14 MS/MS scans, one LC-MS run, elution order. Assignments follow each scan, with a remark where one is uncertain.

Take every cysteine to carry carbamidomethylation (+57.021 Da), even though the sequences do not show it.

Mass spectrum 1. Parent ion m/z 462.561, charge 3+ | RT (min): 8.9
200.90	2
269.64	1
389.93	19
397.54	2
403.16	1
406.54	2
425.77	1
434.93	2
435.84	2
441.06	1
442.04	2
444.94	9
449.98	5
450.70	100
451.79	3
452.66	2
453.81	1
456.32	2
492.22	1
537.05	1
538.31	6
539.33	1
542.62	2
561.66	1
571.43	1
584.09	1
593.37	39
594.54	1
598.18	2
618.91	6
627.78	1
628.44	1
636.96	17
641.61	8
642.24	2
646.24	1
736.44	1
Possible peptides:
1) LSTTDQTTPEHR | 99%
Stretches of unproven order: T4-R12
Peak labels: 542.62 y9²⁺, 593.37 y10²⁺, 636.96 y11²⁺, 200.90 b2, 389.93 y10-H2O³⁺

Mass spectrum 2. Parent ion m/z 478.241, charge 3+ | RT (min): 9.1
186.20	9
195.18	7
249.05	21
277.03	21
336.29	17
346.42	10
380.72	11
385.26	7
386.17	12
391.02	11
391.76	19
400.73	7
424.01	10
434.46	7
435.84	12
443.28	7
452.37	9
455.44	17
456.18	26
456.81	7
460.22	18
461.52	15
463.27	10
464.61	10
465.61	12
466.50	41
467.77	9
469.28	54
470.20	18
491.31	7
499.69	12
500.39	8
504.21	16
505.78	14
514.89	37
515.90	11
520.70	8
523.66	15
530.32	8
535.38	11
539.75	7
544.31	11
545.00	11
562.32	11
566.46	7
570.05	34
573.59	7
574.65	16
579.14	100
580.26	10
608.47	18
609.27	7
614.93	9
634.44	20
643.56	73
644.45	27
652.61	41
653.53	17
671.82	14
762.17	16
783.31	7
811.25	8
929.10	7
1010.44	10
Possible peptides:
1) FEKVEETSHGAAK | 99%
Stretches of unproven order: F1-E2, S8-H9, G10-A11, A12-K13
Peak labels: 570.05 y6, 336.29 y7²⁺, 400.73 y8²⁺, 465.61 y9²⁺, 514.89 y10²⁺, 579.14 y11²⁺, 277.03 b2, 504.21 b4, 762.17 b6, 544.31 b9²⁺, 608.47 b11²⁺, 783.31 y8-NH3, 535.38 b9-H2O²⁺, 249.05 a2, 643.56 y12²⁺ or b12²⁺

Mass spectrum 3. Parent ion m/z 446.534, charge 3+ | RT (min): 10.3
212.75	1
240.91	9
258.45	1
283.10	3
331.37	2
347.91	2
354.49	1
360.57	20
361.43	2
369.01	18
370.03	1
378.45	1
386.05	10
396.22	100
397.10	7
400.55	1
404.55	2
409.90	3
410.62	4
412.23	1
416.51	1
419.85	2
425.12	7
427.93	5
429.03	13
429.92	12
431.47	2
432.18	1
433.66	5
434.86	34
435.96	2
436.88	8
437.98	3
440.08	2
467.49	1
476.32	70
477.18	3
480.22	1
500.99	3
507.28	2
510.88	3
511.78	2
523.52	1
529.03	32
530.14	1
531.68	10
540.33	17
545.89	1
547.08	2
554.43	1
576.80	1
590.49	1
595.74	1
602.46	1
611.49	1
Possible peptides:
1) EEQCPEAYRR | 90%
Stretches of unproven order: Q3-C4, P5-R10
Peak labels: 396.22 y6²⁺, 540.33 y8²⁺, 360.57 y8³⁺, 369.01 b3-H2O, 529.03 b4-H2O, 476.32 y7²⁺ or y3-H2O, 370.03 b3-H2O 13C, 530.14 b4-H2O 13C

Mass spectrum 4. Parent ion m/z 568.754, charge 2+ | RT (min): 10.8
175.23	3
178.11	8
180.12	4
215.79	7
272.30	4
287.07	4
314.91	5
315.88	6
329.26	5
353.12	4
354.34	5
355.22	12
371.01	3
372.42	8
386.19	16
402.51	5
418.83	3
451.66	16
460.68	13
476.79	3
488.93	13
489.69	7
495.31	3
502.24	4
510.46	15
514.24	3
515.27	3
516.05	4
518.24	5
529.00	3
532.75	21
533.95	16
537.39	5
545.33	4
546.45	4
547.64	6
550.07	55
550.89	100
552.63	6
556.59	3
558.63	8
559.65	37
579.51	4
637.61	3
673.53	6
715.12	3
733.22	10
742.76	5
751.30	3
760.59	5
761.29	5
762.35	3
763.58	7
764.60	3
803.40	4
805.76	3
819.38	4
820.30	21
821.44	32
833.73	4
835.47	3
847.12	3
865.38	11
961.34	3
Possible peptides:
1) DTSCSSINPR | 98%
Stretches of unproven order: D1-T2, S3-S5, S6-I7
Peak labels: 175.23 y1, 272.30 y2, 386.19 y3, 460.68 y8²⁺, 550.89 b5, 751.30 b7, 865.38 b8, 451.66 y8-H2O²⁺, 733.22 b7-H2O, 559.65 parent-H2O²⁺

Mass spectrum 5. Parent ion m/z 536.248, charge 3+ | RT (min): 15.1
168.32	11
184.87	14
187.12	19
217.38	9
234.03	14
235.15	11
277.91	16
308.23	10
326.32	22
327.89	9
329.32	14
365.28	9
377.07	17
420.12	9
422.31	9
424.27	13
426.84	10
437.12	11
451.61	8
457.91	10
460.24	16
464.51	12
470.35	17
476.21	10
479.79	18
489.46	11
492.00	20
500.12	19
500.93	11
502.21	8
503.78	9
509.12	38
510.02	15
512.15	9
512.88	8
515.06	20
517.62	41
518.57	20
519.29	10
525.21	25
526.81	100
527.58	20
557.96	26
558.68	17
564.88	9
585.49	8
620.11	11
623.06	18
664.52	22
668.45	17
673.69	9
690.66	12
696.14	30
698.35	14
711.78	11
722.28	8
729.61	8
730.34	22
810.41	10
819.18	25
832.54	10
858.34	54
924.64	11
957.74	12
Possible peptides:
1) M[Oxidation]NTETHQFQAEVR | 80%
Peak labels: 623.06 y10²⁺, 673.69 y11²⁺, 858.34 b7, 585.49 y5-NH3, 722.28 y12-NH3²⁺, 234.03 a2, 730.34 b6 or y12²⁺

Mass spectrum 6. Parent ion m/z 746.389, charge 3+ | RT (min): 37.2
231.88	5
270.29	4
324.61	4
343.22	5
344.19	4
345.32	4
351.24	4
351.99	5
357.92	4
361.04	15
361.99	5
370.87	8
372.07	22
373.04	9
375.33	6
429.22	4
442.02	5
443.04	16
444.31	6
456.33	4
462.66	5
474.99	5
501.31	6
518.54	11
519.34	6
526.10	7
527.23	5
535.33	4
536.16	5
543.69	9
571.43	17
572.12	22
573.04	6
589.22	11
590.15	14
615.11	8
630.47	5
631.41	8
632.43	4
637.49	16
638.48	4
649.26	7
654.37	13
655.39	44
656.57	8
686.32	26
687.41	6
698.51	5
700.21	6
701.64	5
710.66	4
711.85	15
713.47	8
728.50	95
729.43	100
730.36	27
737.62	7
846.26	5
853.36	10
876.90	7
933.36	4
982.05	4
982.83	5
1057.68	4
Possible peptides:
1) LITGVYAQSYGQDPLVEEVR | 90%
Stretches of unproven order: L1-S9, G11-L15, E17-R20
Peak labels: 631.41 y5, 571.43 y10²⁺, 933.36 b9, 853.36 b16²⁺

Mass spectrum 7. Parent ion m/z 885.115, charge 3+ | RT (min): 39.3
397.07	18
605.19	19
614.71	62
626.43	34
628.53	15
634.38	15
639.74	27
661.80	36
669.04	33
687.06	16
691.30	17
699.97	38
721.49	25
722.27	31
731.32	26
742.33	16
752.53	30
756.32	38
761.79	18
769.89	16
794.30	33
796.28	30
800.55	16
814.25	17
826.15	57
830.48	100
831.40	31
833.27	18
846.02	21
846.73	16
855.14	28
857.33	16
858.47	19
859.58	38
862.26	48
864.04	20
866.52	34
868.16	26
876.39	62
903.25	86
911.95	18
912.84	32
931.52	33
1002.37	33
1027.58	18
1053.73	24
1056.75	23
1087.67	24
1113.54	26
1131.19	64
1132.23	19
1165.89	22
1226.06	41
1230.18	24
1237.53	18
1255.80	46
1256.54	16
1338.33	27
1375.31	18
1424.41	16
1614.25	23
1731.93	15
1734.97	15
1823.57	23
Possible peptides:
1) FESLKSEFSSLPAVEATPASIEEGK | 90%
Stretches of unproven order: F1-K5, S6-S10, P12-V14, P18-E23, G24-K25
Peak labels: 830.48 y8, 931.52 y9, 1002.37 y10, 699.97 y14²⁺, 756.32 y15²⁺, 605.19 b5, 1255.80 b11, 628.53 b11²⁺, 761.79 b14²⁺, 862.26 b16²⁺, 912.84 b17²⁺, 1226.06 b23²⁺, 1113.54 y11-H2O, 1237.53 b11-H2O, 1087.67 b21-H2O²⁺, 1027.58 a9, 831.40 y8 13C

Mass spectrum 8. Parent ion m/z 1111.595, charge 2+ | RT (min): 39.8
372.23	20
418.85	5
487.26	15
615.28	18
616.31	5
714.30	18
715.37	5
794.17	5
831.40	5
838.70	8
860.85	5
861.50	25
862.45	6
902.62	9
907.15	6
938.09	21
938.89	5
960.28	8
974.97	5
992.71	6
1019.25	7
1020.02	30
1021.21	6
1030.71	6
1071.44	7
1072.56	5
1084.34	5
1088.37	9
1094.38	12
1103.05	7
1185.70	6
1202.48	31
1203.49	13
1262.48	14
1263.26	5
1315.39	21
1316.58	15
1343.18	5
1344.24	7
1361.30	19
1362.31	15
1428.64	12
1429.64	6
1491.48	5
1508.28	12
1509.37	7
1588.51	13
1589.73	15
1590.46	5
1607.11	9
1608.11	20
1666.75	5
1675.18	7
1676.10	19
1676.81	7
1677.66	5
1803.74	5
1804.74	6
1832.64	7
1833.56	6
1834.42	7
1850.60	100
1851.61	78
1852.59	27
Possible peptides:
1) ALYAQSCLLNQVFVKDPAGK | 90%
Stretches of unproven order: A1-Y3, Q5-S6, P17-K20
Peak labels: 372.23 y4, 487.26 y5, 615.28 y6, 714.30 y7, 861.50 y8, 960.28 y9, 1088.37 y10, 1202.48 y11, 1315.39 y12, 1428.64 y13, 1588.51 y14, 1803.74 y16, 902.62 y16²⁺, 938.09 y17²⁺, 794.17 b7, 907.15 b8, 1262.48 b11, 1361.30 b12, 1850.60 b16, 1071.44 y10-NH3, 1491.48 b13-NH3, 1589.73 b14-H2O, 1832.64 b16-H2O, 1020.02 y18²⁺ or b9, 715.37 y7 13C, 862.45 y8 13C, 1072.56 y10-NH3 13C, 1203.49 y11 13C, 1316.58 y12 13C, 1362.31 b12 13C, 1429.64 y13 13C, 1804.74 y16 13C, 1833.56 b16-H2O 13C, 1851.61 b16 13C

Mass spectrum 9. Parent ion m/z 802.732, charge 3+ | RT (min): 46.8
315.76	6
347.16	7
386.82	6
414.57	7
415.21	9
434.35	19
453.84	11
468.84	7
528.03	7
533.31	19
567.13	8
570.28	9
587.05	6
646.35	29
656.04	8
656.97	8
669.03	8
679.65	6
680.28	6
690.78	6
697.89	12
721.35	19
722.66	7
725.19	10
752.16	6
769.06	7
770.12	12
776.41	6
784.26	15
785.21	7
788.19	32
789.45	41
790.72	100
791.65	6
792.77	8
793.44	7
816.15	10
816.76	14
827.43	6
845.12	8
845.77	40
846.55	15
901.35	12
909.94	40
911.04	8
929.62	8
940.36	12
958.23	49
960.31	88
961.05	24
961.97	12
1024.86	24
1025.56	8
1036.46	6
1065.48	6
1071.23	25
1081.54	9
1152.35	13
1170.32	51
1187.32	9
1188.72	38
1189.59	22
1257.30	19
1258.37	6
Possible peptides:
1) EDLETQLQLQTAYLMHPGYR | 99%
Stretches of unproven order: E1-D2, Q10-A12, Y13-H16, P17-R20
Peak labels: 1036.46 y8, 669.03 y11²⁺, 725.19 y12²⁺, 789.45 y13²⁺, 845.77 y14²⁺, 909.94 y15²⁺, 960.31 y16²⁺, 1024.86 y17²⁺, 1081.54 y18²⁺, 415.21 b7²⁺, 958.23 b16²⁺, 570.28 b5-H2O, 940.36 b8-NH3

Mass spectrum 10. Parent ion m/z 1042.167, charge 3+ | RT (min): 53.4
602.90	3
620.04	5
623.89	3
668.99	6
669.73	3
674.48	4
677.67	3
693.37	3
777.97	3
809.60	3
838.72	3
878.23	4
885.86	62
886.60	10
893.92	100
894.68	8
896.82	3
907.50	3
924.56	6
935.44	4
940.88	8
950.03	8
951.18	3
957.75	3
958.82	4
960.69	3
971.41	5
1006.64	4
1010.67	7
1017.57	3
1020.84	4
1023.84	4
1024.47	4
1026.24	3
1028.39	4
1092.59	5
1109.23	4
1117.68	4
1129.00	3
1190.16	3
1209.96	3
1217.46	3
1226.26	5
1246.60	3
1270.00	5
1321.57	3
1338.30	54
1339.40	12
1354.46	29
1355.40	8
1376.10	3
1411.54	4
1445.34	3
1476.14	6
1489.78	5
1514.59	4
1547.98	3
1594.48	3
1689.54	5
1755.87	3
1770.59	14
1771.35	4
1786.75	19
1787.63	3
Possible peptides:
1) KATDCNASMIFVPPPFAADAIM[Oxidation]EAADAGVK | 90%
Stretches of unproven order: K1-V12, P14-D26, G28-K30
Peak labels: 1689.54 y17, 1786.75 y18, 893.92 y18²⁺, 1338.30 b12, 1376.10 b26²⁺, 1411.54 b27²⁺, 1514.59 b14-H2O, 1339.40 b12 13C, 1787.63 y18 13C

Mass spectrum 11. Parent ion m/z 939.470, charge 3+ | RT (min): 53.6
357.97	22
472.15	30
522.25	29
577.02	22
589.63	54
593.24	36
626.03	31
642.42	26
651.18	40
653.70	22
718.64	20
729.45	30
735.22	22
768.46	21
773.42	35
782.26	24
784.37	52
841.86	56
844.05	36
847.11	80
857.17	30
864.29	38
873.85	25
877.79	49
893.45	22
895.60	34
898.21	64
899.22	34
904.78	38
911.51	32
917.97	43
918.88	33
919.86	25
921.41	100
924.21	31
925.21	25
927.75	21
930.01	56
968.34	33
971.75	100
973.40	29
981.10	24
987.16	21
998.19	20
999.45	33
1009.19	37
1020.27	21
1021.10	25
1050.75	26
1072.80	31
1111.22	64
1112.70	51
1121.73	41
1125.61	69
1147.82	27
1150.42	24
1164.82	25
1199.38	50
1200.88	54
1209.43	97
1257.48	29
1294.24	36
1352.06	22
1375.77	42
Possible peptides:
1) LDGLPVYVTPGSCGLGTLSM[Oxidation]FLNTCK | 90%
Stretches of unproven order: D2-L4, P5-T9, P10-G11, S12-C13, G14-M20, F21-L22, N23-K26
Peak labels: 522.25 y4, 782.26 y6, 729.45 y13²⁺, 930.01 y17²⁺, 1209.43 y22²⁺, 1352.06 y25²⁺, 1112.70 b11, 1021.10 y19-H2O²⁺, 1009.19 b20-H2O²⁺

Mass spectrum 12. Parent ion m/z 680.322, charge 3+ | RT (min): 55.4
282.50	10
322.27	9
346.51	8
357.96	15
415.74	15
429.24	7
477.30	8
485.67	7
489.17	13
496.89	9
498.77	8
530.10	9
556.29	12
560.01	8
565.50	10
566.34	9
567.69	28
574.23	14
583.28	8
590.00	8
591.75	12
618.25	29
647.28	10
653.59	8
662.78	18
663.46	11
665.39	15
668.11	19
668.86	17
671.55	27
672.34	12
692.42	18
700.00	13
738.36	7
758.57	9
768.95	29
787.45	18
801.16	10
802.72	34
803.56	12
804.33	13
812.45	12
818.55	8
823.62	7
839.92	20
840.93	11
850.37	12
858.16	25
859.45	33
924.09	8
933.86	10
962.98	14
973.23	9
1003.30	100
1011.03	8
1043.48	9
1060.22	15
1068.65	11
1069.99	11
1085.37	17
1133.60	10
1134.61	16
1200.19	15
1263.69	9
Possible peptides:
1) DASAANDNVIDNFEQIFR | 99%
Stretches of unproven order: D1-A5, D7-V9, I10-N12, E14-Q15, F17-R18
Peak labels: 346.51 y5²⁺, 812.45 y13²⁺, 530.10 b6, 858.16 b9, 1200.19 b12, 802.72 b15²⁺, 859.45 b16²⁺, 850.37 b16-H2O²⁺, 591.75 b12-H2O²⁺ or y9²⁺

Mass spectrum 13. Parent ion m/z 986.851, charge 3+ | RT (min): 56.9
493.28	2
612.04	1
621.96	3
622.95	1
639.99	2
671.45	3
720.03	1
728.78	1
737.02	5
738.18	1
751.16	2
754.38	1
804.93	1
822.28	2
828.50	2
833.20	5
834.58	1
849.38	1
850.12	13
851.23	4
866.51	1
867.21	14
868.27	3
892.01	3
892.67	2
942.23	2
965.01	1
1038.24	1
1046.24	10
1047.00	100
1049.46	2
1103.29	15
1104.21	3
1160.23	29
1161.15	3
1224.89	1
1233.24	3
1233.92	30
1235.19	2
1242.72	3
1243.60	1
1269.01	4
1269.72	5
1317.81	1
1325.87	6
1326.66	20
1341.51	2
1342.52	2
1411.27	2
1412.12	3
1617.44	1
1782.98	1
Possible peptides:
1) FCNAFNIPLVNLVDVPGFLPGKNQER | 90%
Stretches of unproven order: F1-C2, P8-V10, N11-D14, P16-R26
Peak labels: 1242.72 y11, 1341.51 y12, 671.45 y12²⁺, 892.01 y16²⁺, 1047.00 y19²⁺, 1103.29 y20²⁺, 1160.23 y21²⁺, 1233.92 y22²⁺, 1269.01 y23²⁺, 1326.66 y24²⁺, 867.21 b7, 737.02 b6-NH3, 850.12 b15-H2O²⁺ or b7-NH3, 738.18 b6-NH3 13C, 868.27 b7 13C, 1243.60 y11 13C, 1342.52 y12 13C

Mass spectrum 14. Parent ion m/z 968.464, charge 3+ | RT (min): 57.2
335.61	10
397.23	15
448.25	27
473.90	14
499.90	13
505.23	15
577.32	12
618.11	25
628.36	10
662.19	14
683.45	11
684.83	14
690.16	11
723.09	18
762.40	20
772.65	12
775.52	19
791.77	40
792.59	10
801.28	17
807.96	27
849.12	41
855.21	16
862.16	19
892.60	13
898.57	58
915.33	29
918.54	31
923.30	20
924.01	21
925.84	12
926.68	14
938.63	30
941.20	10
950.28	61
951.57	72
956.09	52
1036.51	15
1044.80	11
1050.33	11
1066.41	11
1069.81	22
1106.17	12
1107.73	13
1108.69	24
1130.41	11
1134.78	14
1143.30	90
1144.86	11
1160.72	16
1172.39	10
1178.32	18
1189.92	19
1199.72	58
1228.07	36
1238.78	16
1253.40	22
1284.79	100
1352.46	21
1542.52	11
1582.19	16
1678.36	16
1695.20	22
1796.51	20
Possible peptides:
1) AQFSQSEDCSLEEALTGADVFLGLSTK | 90%
Stretches of unproven order: A1-Q2, F3-C9, S10-L11, E12-A14, L15-T16, A18-V20, S25-K27
Peak labels: 448.25 y4, 505.23 y5, 618.11 y6, 1050.33 y10, 925.84 y18²⁺, 1352.46 y25²⁺, 1253.40 b11, 791.77 b14²⁺, 1796.51 b16, 898.57 b16²⁺, 1069.81 b20²⁺, 1143.30 b21²⁺, 1199.72 b22²⁺, 1228.07 b23²⁺, 1284.79 b24²⁺, 918.54 b17-H2O²⁺

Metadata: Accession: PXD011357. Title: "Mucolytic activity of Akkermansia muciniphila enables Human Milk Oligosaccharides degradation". Organism(s): Akkermansia muciniphila ATCC BAA-835. The study asks whether Akkermansia muciniphila can grow on human milk and degrade human milk oligosaccharides using its mucin-degrading enzymes. Label-free proteomics compared cells grown in basal medium with purified mucin (15 h) against cells grown with 10% human milk (48 h), with 4 biological replicates each and each gel lane cut into three slices. Conditions of this sample: strain: Muc T (ATCC BAA-835); material: cells; genotype: wild type; medium: basal medium with 0.5% purified mucin; time: 15 h. Protease: trypsin. Fragmentation by CID; spectra measured on LTQ Orbitrap. Expect fragment mass errors of up to 0.5 m/z.